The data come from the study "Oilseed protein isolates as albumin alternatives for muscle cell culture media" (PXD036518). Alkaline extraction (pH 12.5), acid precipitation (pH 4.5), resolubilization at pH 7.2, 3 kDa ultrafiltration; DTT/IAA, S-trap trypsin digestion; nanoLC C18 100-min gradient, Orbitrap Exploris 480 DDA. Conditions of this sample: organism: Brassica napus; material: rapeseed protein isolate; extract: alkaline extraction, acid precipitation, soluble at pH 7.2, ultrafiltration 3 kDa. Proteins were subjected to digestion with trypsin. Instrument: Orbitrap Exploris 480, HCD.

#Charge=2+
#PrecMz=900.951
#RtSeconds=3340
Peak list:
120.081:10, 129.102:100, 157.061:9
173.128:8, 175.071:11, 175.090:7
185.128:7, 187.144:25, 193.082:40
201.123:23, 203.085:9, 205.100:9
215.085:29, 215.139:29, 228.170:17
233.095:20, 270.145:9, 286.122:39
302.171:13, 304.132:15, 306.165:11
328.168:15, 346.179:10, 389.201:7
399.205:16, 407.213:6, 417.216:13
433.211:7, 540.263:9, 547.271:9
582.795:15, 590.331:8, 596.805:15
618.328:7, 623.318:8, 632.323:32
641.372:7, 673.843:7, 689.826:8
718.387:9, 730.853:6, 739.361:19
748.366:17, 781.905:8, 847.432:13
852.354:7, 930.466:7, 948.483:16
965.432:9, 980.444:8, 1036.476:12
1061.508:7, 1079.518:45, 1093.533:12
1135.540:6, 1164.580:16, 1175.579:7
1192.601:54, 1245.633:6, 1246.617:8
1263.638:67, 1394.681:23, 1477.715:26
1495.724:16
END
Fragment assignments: 193.082 [y2 +SS] | 306.165 [y3 +L] | 407.213 [y4 +T] | 228.170 [b2 +VK] | 590.331 [b5 +FSQ] | 718.387 [b6 +Q] | 847.432 [b7 +E] | 948.483 [b8 +T] | 1079.518 [b9 +M] | 540.263 [b9^2+] | 1192.601 [b10 +L] | 596.805 [b10^2+] | 1263.638 [b11 +A] | 632.323 [b11^2+] | 1394.681 [b12 +M] | 1495.724 [b13 +T] | 748.366 [b13^2+] | 175.071 [y2-18] | 389.201 [y4-18] | 930.466 [b8-18] | 1061.508 [b9-18] | 1175.579 [b10-17] | 1245.633 [b11-18] | 1246.617 [b11-17] | 623.318 [b11-18^2+] | 1477.715 [b13-18] | 739.361 [b13-18^2+] | 173.128 [LS-28 internal] | 175.090 [AM-28 internal] | 185.128 [LA internal] | 187.144 [TL-28 internal] | 201.123 [LS internal] | 203.085 [AM internal] | 205.100 [TM-28 internal] | 215.085 [TM-18 internal] | 215.139 [TL internal] | 233.095 [TM internal] | 286.122 [AMT-18 internal] | 302.171 [TLS internal] | 304.132 [AMT internal] | 328.168 [TML-18 internal] | 346.179 [TML internal] | 417.216 [TMLA internal] | 433.211 [MTLS internal] | 120.081 [imm. F]
Candidate peptides:
- VKFSQQETMLAMTLSS | 98%
Modifications: none; Formula: C77H129N19O26S2; Calculated mass: 1799.8798 Da; Share of listed intensity explained: 74%; Observed mass: 1799.887 Da; Order not shown by the fragments: V1-K2, F3-Q5